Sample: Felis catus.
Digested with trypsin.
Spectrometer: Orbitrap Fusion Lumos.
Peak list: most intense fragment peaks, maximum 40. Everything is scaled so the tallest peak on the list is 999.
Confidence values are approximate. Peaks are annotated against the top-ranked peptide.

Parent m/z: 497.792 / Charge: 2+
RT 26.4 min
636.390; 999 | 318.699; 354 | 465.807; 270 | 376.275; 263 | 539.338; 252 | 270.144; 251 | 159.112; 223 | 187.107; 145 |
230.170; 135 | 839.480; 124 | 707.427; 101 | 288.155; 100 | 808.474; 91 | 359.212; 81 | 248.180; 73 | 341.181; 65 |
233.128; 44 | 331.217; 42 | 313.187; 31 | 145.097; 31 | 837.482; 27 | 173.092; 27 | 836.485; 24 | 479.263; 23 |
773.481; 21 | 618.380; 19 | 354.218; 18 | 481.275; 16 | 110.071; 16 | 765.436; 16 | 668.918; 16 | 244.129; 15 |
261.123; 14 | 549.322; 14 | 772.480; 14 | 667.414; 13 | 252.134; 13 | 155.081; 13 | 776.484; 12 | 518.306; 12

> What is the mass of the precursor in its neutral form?
993.569 Da, where the mass equals 2 times (m/z − 1.00728).

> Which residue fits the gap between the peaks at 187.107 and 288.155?
Observed difference: 101.048. Matching residue: threonine (T). Residue mass: 101.048.

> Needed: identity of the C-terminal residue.
It is lysine (K).

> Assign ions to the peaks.
internal TA-CO at 145.097 | internal TA-H2O at 155.081 | a2 at 159.112 | internal TA at 173.092 | b2 at 187.107 | intact tag at 230.170 | internal PY-CO at 233.128 | internal PY at 261.123 | b3-H2O at 270.144 | b3 at 288.155 | b4-H2O at 341.181 | y4++ at 354.218 | y1 at 376.275 | y2 at 539.338 | y3-H2O at 618.380 | y3 at 636.390 | y4 at 707.427 | y5 at 808.474

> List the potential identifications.
SVTAPYK[+229.1629], 99%

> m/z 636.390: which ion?
That's y3 at m/z 636.390, in other words the last 3 residues (PYK), charge 1+.

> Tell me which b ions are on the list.
b2 and b3.

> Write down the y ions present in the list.
y1, y2, y3, y4 and y5.